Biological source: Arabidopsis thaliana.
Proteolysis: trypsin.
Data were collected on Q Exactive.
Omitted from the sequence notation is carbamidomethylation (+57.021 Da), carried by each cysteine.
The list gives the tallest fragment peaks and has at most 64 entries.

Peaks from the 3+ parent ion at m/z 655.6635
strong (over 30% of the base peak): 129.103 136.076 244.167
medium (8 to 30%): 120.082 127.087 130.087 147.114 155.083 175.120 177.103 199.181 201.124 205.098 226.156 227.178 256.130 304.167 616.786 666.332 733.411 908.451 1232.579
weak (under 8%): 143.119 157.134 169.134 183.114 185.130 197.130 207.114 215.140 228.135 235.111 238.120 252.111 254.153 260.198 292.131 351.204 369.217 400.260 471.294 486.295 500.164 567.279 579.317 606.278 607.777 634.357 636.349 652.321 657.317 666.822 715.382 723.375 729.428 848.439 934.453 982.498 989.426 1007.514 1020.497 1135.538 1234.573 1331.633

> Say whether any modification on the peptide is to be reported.
No, none.

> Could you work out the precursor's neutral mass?
Neutral mass: 1963.969 Da; formula: (m/z − 1.00728) × 3.

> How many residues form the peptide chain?
It has 19 residues.

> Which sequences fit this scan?
- PGTLINHPDGDDVYAGVPK: very strong

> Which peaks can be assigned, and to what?
244.167 y2, 136.076 imm Y, 129.103 y1-H2O, 147.114 y1, 616.786 b12++, 226.156 y2-H2O, 155.083 b2, 1232.579 y12, 199.181 int. LI-CO, 256.130 b3, 130.087 y1-NH3, 666.332 b13++, 733.411 b7, 127.087 a2, 227.178 int. LI, 1331.633 b13, 657.317 b13-H2O++, 1135.538 y11, 292.131 int. YAG, 500.164 int. PDGDD, 634.357 y6, 235.111 int. YA, 369.217 b4, 607.777 b12-H2O++, 715.382 b7-H2O, 934.453 y18++, 1020.497 y10, 207.114 int. YA-CO, 351.204 b4-H2O, 228.135 a3, 471.294 y5, 169.134 int. VP-CO, 238.120 b3-H2O, 215.140 int. TL, 848.439 y8, 400.260 y4, 252.111 int. NH, 197.130 int. VP, 254.153 int. GVP, 579.317 b6-NH3